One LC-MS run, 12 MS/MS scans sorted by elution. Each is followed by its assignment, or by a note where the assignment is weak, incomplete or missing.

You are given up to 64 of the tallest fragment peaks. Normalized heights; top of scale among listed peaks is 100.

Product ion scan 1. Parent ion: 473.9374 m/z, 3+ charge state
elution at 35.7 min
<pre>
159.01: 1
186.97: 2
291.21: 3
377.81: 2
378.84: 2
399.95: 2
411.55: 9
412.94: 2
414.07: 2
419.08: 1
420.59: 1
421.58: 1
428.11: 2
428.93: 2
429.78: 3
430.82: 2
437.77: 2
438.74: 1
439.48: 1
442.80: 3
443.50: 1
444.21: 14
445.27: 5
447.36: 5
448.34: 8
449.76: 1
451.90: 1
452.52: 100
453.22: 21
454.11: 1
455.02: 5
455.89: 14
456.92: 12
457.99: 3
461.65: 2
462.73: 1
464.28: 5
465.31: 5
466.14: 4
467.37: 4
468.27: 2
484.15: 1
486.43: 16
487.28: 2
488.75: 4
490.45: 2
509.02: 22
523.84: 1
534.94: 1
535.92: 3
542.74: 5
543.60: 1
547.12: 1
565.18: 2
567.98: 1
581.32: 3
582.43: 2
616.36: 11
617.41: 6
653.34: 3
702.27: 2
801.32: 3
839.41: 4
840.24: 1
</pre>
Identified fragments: -
Best hit: unknown

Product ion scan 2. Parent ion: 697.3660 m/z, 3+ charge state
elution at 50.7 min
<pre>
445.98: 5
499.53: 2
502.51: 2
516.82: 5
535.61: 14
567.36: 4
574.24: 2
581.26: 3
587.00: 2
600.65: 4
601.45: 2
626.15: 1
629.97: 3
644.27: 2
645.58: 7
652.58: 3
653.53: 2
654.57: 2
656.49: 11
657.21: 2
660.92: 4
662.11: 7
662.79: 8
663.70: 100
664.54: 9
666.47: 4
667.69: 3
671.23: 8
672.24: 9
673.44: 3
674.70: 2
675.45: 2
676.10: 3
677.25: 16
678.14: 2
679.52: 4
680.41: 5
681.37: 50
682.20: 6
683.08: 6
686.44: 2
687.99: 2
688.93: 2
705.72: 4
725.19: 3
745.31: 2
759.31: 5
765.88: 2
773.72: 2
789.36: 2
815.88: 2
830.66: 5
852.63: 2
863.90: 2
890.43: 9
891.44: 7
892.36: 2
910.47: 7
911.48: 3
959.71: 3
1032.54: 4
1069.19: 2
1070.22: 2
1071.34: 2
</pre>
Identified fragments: 581.26 -> y5+; 890.43 -> y8+ +PVI; 910.47 -> y17++; 745.31 -> b6+; 677.25 -> y6-NH3+; 678.14 -> y6-NH3+ M+1
Best hit: (cam)-VNC(cam)EGQGLTALPVIPAHTR (prob. 0.35); alternatively other (prob. 0.65)

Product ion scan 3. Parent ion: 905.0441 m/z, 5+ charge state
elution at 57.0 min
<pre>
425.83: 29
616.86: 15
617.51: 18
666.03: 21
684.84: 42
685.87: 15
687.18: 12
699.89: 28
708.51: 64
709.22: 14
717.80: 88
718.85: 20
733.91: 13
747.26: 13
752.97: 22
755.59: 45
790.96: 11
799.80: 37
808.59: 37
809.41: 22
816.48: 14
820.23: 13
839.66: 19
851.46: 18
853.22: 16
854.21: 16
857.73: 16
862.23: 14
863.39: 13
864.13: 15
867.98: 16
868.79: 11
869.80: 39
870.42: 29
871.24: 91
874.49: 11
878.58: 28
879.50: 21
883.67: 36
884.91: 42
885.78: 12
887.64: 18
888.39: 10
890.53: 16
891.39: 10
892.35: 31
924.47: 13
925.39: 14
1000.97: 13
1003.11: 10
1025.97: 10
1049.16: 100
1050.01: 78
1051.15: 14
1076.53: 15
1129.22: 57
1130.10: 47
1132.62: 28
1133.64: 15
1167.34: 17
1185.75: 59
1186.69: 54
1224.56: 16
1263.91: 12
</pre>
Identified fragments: 1049.16 -> y18++; 1129.22 -> y19++ +C(cam); 1185.75 -> y20++ +L; 1263.91 -> y22++ +GV; 1224.56 -> y33+++; 425.83 -> b7++; 816.48 -> b15++; 717.80 -> b20+++; 1132.62 -> b21++ +L; 755.59 -> b21+++; 790.96 -> y20+++ or y13++; 924.47 -> b17++ or y24-H2O+++
Best hit: VERRPPDAGGC(cam)LHADTDM(ox)GVLC(cam)PTGC(cam)TLQQTLLNQERPIK selected as M+1 (prob. 0.90)

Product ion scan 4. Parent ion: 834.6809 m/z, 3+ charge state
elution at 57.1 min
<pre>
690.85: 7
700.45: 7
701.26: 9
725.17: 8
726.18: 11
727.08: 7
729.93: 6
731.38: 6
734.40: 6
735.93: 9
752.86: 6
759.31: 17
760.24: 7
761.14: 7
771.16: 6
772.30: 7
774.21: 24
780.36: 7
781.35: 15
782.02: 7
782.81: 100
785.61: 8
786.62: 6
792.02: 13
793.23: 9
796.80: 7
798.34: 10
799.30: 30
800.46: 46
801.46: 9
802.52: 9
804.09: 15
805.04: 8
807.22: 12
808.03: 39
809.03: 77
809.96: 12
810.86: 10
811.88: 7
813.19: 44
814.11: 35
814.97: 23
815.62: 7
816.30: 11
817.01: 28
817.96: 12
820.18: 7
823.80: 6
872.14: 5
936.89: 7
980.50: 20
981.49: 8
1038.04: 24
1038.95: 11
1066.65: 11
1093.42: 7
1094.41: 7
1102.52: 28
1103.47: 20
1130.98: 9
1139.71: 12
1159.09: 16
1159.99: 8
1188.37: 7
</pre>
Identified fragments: 808.03 -> y14++; 936.89 -> y16++ +EE; 980.50 -> y17++ +S; 1038.04 -> y18++ +D; 1159.09 -> y20++ +LE; 759.31 -> b7+; 1102.52 -> b10+ or y19++; 760.24 -> b7+ M+1
Best hit: (cam)-AGLEDSEEDVEEAEVEAEDKDH (prob. 0.30); alternatively other (prob. 0.70)

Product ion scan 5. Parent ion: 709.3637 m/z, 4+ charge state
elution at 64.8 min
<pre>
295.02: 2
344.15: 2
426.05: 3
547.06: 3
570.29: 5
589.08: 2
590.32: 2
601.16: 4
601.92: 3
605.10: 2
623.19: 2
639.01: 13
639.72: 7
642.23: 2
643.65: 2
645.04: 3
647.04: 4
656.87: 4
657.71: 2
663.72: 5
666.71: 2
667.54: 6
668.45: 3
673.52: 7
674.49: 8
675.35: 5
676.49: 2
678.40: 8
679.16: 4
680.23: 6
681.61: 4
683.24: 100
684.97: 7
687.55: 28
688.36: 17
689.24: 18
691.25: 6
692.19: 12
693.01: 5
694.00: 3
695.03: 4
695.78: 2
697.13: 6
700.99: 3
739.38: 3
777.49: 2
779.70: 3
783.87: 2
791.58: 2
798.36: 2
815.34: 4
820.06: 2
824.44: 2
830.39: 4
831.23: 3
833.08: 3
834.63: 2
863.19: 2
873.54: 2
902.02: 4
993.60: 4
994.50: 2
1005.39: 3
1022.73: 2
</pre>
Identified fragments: 590.32 -> y6+; 687.55 -> y7+ +P; 815.34 -> y8+ +Q; 683.24 -> y13++; 739.38 -> y14++ +L; 642.23 -> b5+; 688.36 -> y7+ M+1
Best hit: (cam)-NRQEGLMISASLLSEGYLQPAGDLSK (prob. 0.30); alternatively other (prob. 0.70)

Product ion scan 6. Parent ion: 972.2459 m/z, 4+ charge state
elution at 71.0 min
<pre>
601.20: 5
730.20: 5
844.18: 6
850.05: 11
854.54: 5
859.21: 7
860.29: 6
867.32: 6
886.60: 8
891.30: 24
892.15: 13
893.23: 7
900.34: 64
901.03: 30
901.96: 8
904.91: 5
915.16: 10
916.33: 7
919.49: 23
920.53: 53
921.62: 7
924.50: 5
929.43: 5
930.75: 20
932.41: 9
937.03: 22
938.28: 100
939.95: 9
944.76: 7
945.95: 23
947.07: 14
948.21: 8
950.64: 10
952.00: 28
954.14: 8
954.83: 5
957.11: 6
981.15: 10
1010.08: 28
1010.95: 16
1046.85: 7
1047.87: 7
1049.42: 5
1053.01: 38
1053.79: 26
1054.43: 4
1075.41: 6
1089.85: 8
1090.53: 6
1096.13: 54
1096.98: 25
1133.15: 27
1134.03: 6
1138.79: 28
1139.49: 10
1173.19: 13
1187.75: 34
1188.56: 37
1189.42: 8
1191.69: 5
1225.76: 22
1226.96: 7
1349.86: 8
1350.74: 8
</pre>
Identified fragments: -
Best hit: no confident match

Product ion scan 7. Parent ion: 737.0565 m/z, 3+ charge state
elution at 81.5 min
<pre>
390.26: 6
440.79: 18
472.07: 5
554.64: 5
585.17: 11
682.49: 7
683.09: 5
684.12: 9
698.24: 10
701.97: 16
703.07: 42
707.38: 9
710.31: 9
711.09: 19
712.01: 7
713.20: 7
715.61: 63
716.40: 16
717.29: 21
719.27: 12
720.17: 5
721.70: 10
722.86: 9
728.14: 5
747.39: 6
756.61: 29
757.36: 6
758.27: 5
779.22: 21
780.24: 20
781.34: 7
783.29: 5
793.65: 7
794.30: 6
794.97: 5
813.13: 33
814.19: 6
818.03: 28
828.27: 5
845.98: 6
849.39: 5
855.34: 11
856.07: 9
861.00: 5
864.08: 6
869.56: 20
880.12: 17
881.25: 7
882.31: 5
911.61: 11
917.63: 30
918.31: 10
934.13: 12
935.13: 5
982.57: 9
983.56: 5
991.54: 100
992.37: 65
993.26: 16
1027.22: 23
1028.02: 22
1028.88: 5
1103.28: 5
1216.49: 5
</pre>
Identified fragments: 779.22 -> y7+; 390.26 -> y7++; 880.12 -> y8+ +T; 440.79 -> y8++; 756.61 -> y13++; 813.13 -> y14++ +L; 869.56 -> y15++ +L; 934.13 -> y16++ +E; 991.54 -> y17++ +D; 1027.22 -> y18++ +A; 472.07 -> b4+; 585.17 -> b5+ +L; 698.24 -> b6+ +L; 1103.28 -> b9+ +FEE; 1216.49 -> b10+ +L; 715.61 -> b12++ +LT; 881.25 -> y8+ M+1
Best hit: (cam)-VADELLFEELLTPEGAHIR (prob. 0.80); alternatively other (prob. 0.20)

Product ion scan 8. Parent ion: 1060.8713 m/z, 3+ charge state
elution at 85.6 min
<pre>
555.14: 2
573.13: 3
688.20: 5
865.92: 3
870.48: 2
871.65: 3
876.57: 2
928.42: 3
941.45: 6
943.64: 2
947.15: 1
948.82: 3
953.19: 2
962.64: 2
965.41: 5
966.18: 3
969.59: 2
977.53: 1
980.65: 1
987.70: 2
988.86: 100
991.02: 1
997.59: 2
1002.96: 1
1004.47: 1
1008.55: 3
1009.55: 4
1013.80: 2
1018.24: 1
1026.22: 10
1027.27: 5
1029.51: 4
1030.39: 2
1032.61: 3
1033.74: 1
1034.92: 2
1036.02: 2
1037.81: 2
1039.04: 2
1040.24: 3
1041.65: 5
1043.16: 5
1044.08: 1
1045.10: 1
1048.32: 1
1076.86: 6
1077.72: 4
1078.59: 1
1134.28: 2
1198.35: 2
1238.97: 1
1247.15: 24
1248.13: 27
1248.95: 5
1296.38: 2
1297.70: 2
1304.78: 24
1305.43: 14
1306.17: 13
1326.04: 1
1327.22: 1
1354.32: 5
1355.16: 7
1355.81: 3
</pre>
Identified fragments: 1297.70 -> y14+; 871.65 -> y18++; 1134.28 -> y23++; 1247.15 -> y25++ +PE; 1304.78 -> y26++ +D; 1354.32 -> y27++ +V; 573.13 -> b5+; 688.20 -> b6+ +D; 1029.51 -> b9+ +PED; 555.14 -> b5-H2O+; 1030.39 -> b9+ M+1
Best hit: GTEWVDPEDPTVIAEN(deam)ELLGAAAAIEAAAKK (prob. 0.75); alternatively other (prob. 0.25)

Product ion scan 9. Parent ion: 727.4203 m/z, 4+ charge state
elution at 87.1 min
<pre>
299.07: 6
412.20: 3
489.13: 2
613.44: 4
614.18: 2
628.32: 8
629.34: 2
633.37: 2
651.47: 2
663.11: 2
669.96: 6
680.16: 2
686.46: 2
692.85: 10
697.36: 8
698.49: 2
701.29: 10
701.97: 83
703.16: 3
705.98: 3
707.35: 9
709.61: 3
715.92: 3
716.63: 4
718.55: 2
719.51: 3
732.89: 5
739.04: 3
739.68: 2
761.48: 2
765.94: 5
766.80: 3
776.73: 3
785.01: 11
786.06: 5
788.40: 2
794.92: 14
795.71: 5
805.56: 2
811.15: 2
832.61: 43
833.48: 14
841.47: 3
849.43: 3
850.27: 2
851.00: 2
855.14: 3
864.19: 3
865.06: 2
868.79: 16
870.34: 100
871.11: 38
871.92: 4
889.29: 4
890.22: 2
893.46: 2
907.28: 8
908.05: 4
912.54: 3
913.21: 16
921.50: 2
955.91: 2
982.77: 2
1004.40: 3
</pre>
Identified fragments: 785.01 -> y14++; 841.47 -> y15++ +L; 794.92 -> y21+++; 870.34 -> y23+++ +IL; 913.21 -> y24+++ +Q; 299.07 -> b2+ +(cam)-LQ; 412.20 -> b3+ +I; 701.29 -> b18-H2O+++; 697.36 -> a6+; 707.35 -> b6-H2O+ or b18+++; 832.61 -> y22+++ or y15-H2O++
Best hit: (cam)-LQILSLRDNDLISLPKEIGELTQLK (prob. 0.35); alternatively other (prob. 0.65)

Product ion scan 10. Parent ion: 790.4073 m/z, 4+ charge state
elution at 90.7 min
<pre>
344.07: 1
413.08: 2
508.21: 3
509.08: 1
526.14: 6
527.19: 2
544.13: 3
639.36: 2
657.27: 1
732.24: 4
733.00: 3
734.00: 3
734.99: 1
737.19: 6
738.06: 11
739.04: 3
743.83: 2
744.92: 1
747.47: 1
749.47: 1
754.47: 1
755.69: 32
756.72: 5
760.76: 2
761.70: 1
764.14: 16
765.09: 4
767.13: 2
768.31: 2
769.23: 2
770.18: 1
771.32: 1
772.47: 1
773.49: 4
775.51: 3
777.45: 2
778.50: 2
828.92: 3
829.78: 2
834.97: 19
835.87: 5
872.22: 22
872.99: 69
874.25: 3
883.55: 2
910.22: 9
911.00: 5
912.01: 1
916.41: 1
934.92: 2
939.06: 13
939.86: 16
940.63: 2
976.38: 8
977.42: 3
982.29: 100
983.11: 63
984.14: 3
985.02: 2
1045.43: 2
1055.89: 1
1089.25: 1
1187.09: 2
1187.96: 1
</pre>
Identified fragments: 1187.09 -> y21++; 834.97 -> y22+++ +E; 910.22 -> y24+++ +IL; 939.06 -> y25+++ +S; 544.13 -> b5+; 883.55 -> b8+ +LEP; 755.69 -> b14++; 982.29 -> y26+++ or b9+
Best hit: TIESILEPVAQQISH(cam)LVIMHEEGEVDGK (prob. 0.10); alternatively TIESILEPVAQQISHLVIMH(cam)EEGEVDGK (prob. 0.10); alternatively TIESILEPVAQQISHLVIM(cam)HEEGEVDGK (prob. 0.05); alternatively other (prob. 0.75)
Localization is not certain.

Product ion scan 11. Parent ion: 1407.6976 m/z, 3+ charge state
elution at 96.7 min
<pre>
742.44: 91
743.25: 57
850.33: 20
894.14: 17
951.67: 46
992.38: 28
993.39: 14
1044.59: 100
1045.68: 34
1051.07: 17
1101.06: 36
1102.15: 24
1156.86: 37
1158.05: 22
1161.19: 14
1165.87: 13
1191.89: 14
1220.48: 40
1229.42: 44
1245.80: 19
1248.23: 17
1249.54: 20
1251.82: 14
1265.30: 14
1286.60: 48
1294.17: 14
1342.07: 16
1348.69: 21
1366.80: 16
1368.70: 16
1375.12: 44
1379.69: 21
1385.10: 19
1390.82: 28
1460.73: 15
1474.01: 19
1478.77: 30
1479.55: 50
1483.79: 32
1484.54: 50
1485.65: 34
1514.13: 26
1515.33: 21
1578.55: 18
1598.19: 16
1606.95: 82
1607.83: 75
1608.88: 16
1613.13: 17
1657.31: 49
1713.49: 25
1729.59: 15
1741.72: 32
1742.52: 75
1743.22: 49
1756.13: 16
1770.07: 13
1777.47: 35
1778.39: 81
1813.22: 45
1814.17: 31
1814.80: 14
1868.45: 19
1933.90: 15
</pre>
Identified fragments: 1483.79 -> y12+; 742.44 -> y12++; 850.33 -> y14++ +TD; 1814.80 -> y15+ +D; 951.67 -> y16++ +S; 1044.59 -> y18++ +GE; 1101.06 -> y19++ +I; 1229.42 -> y21++ +QQ; 1342.07 -> y23++ +LL; 1478.77 -> y26++ +SGE; 1514.13 -> y27++ +A; 1578.55 -> y28++ +Q; 1606.95 -> y29++ +G; 1713.49 -> y31++ +NV; 1741.72 -> y32++ +G; 1777.47 -> y33++ +A; 1813.22 -> y34++ +A; 1251.82 -> y35+++ +Q; 1933.90 -> y36++ +L; 1368.70 -> y11-H2O+
Best hit: QNLLQAAGNVGQASGELLQQIGESDTDPH(cam)FQDVLMQLAK (prob. 0.40); alternatively QNLLQAAGNVGQASGELLQQIGESDTDPHFQDVLM(cam)QLAK (prob. 0.15); alternatively QNLLQAAGNVGQASGELLQQIGESDTDPHFQD(cam)VLMQLAK (prob. 0.10); alternatively other (prob. 0.35)
Localization is not certain.

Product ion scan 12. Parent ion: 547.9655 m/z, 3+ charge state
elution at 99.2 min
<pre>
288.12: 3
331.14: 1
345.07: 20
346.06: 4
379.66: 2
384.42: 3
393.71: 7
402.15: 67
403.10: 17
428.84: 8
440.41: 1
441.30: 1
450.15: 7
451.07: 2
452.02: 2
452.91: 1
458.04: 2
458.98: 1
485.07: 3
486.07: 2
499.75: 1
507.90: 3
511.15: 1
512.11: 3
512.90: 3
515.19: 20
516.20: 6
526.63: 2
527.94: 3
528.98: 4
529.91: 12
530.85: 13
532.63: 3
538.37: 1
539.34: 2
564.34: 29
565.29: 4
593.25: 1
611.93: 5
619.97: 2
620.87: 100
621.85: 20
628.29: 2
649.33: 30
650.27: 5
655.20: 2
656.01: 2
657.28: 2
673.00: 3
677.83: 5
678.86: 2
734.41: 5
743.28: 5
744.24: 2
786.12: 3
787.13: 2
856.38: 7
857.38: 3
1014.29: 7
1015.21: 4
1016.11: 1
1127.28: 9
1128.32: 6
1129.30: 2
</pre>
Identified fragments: 288.12 -> y2+ +LR; 345.07 -> y3+ +G; 402.15 -> y4+ +G; 515.19 -> y5+ +L; 628.29 -> y6+ +I; 743.28 -> y7+ +D; 856.38 -> y8+ +L; 428.84 -> y8++; 657.28 -> y12++; 458.04 -> b4+; 673.00 -> b6+ +NT; 786.12 -> b7+ +I; 393.71 -> b7++; 450.15 -> b8++ +L; 1014.29 -> b9+ +D; 1127.28 -> b10+ +I; 564.34 -> b10++; 620.87 -> b11++ +L; 649.33 -> b12++ +G; 677.83 -> b13++ +G; 734.41 -> b14++ +L; 403.10 -> y4+ M+1; 516.20 -> y5+ M+1; 744.24 -> y7+ M+1; 857.38 -> y8+ M+1; 1015.21 -> b9+ M+1; 1128.32 -> b10+ M+1
Best hit: (cam)-GDVENTILDILGGLR (prob. 0.35); alternatively GD(cam)VENTILDILGGLR (prob. 0.20); alternatively GDVE(cam)NTILDILGGLR (prob. 0.05); alternatively other (prob. 0.40)
Localization is not certain.

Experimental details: The proteins underwent trypsin digestion. Precursor fragmentation: CID. Expect fragment mass errors of up to 0.5 m/z.